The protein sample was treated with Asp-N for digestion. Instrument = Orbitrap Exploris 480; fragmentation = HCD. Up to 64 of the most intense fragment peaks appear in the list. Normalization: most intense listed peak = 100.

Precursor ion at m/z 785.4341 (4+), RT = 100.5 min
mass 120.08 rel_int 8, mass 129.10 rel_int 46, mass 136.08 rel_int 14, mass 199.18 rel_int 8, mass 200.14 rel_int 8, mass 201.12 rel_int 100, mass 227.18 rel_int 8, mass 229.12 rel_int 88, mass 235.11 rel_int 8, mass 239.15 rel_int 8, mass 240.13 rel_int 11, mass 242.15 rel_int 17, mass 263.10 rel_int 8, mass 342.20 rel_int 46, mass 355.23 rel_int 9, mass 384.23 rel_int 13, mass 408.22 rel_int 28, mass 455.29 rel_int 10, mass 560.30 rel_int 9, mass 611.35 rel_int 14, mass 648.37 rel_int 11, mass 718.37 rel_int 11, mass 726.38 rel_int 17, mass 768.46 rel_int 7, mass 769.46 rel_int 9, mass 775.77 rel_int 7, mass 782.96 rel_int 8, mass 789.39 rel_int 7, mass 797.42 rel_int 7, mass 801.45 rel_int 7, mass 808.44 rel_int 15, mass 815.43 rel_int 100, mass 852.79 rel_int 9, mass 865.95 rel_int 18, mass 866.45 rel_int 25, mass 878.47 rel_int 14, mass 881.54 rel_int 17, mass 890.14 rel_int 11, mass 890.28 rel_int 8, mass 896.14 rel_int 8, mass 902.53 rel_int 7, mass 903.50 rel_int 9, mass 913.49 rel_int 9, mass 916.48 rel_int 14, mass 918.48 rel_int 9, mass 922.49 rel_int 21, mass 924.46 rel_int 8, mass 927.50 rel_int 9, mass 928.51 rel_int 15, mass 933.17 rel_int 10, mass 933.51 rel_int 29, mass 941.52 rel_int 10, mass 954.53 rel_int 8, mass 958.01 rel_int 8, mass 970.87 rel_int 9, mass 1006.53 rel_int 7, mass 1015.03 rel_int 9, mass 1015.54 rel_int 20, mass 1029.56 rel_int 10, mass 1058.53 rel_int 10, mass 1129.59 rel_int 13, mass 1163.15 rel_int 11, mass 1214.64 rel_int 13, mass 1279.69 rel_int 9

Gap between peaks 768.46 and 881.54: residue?
Subtraction gives 113.08, which matches the residue mass of leucine or isoleucine (L/I) (113.08).

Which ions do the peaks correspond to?
560.30: y_5 | 718.37: y_7 | 815.43: y_8 | 408.22: y_8++ | 928.51: y_9 | 808.44: y_14++ | 865.95: y_15++ | 922.49: y_16++ | 958.01: y_17++ | 1015.03: y_18++ | 1129.59: y_20++ | 1214.64: y_22++ | 852.79: y_23+++ | 933.17: y_25+++ | 970.87: y_26+++ | 229.12: b_2 | 342.20: b_3 | 455.29: b_4 | 768.46: b_7 | 881.54: b_8 | 648.37: b_12++ | 797.42: y_8-H2O | 913.49: y_16-H2O++ | 1006.53: y_18-NH3++ | 201.12: a_2 | 199.18: internal LI-CO | 200.14: internal AK | 227.18: internal LI | 242.15: internal LQ | 355.23: internal ILQ | 384.23: internal PSAK | 611.35: internal PSAKNL | 136.08: imm Y | 866.45: y_15++ isotope | 933.51: y_25+++ isotope | 1015.54: y_18++ isotope

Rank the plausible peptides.
DLILQKGITQNALDYMKKHIPSAKNLDA - 0.99